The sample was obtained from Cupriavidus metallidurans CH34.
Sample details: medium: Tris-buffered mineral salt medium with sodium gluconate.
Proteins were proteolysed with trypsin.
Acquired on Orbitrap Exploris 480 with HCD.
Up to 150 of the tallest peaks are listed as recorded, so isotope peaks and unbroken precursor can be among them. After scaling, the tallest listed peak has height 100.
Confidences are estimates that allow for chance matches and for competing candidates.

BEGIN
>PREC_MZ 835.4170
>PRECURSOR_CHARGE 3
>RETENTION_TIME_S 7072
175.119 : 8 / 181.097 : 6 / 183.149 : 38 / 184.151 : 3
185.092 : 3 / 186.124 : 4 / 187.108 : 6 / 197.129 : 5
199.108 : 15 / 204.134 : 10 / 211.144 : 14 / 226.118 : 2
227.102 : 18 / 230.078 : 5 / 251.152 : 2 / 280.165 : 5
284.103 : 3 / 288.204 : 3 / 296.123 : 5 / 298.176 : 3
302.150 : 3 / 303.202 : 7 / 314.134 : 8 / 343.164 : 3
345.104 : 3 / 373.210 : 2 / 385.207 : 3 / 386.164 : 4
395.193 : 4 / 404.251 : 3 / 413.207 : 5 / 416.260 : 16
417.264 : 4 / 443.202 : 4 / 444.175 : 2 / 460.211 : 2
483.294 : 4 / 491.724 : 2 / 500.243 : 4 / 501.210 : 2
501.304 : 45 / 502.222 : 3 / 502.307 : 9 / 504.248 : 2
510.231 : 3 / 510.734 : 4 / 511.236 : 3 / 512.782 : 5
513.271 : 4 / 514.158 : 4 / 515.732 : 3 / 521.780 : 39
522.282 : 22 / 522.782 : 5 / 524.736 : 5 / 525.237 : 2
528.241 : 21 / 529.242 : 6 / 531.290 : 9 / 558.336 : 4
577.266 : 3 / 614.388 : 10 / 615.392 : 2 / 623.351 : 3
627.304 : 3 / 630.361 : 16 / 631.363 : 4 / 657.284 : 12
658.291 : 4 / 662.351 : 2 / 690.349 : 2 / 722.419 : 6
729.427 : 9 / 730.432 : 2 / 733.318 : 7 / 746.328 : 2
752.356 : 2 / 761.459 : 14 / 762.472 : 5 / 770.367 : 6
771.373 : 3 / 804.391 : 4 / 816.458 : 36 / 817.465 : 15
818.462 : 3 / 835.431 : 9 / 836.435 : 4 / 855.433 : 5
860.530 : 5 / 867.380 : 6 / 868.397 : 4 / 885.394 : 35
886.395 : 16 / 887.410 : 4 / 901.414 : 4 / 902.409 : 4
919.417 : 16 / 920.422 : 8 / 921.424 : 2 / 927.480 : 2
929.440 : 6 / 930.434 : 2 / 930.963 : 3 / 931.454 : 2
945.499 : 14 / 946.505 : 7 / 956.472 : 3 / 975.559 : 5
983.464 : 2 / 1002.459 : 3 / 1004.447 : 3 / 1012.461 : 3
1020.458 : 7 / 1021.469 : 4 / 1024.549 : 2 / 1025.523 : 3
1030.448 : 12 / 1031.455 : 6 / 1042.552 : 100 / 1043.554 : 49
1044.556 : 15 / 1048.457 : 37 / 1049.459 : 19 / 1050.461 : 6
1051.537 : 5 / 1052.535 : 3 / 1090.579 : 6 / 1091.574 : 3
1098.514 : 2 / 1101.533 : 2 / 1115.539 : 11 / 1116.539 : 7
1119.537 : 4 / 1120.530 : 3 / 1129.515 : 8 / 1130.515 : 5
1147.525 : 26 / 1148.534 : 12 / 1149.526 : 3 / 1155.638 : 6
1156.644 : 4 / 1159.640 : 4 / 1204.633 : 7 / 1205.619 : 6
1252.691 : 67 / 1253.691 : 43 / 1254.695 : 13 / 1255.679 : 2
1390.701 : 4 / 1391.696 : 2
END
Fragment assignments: 186.124 y2-H2O, 187.108 b2, 204.134 y2, 251.152 y5 2+, 298.176 b3-NH3, 303.202 y3, 404.251 y4, 413.207 b4-NH3, 460.211 b8 2+, 483.294 y5-H2O, 501.304 y5, 502.307 y5 M+1, 513.271 b5-CH4SO, 577.266 b5, 614.388 y6, 615.392 y6 M+1, 662.351 a6, 690.349 b6, 761.459 y7, 804.391 b7, 860.530 y8, 901.414 b8-H2O, 919.417 b8, 920.422 b8 M+1, 921.424 b8 M+2, 975.559 y9, 1051.537 b10-CH4SO, 1052.535 b10-CH4SO M+1, 1098.514 b10-NH3, 1101.533 b19 2+, 1115.539 b10, 1116.539 b10 M+1
Top hit: SVKDM[+15.9949]INDPVWNNDVFLPTVGK
Assignment confidence: probable
Modified residues: oxidation on M5
Matched intensity: 16%
Taxon: Cupriavidus metallidurans
Order taken from the database: S1-V2, K3-M5, P9-V10, W11-N13, G21-K22